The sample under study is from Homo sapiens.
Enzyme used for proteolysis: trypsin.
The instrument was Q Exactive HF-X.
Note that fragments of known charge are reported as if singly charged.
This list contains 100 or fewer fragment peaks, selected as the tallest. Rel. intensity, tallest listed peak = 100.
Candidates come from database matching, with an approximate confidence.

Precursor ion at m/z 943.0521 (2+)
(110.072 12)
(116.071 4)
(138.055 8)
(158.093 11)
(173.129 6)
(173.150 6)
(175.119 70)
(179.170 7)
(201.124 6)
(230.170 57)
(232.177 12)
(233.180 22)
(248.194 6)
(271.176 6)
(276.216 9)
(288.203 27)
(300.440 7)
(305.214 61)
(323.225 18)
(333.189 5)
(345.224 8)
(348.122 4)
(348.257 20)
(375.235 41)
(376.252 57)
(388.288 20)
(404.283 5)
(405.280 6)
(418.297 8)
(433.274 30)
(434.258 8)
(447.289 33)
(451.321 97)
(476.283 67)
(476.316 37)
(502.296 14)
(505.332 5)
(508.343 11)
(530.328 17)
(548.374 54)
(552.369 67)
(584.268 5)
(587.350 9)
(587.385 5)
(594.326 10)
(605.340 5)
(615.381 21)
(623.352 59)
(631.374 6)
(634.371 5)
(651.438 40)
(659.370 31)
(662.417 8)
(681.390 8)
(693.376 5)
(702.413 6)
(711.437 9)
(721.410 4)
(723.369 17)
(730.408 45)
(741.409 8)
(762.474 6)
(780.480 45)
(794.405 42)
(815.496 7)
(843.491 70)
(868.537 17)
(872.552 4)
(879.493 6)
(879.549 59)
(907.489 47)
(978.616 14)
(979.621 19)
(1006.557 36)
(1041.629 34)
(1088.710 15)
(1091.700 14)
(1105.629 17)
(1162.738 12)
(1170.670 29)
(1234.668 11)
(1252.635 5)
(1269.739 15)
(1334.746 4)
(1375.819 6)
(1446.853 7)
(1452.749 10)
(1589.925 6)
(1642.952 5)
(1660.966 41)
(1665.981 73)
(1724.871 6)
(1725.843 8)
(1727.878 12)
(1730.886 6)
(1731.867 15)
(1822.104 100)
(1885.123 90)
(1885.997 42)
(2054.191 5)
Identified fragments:
451.321  y1 +K[+304.2071]
552.369  y2 +T
651.438  y3 +V
780.480  y4 +E
879.549  y5 +V
978.616  y6 +V
1091.700  y7 +L
1162.738  y8 +A
376.252  b1 +[+304.2071]-A
447.289  b2 +A
594.326  b3 +M[+15.9949]
723.369  b4 +E
794.405  b5 +A
907.489  b6 +L
1006.557  b7 +V
1105.629  b8 +V
1234.668  b9 +E
762.474  y4-H2O
530.328  b3-CH4SO
659.370  b4-CH4SO
730.408  b5-CH4SO
843.491  b6-CH4SO
1041.629  b8-CH4SO
1170.670  b9-CH4SO
1269.739  b10-CH4SO
348.257  a1
879.493  a6
348.122  AM[+15.9949]E internal
305.214  tag ion
Candidate: [+304.2071]-AAM[+15.9949]EALVVEVTK[+304.2071]
ID confidence: confident
Close rivals: none found
PTMs: a TMTpro tag on the N-terminus, oxidation on M3 and a TMTpro tag on K12
Monoisotopic mass: 1884.0887 Da
Mass error: +0.5 ppm
Matched intensity: 43%
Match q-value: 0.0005
Protein: ATP-dependent RNA helicase A (DHX9, Q08211)
Species: Homo sapiens
Neutral mass: 1884.090 Da
Residues the ladder does not order: none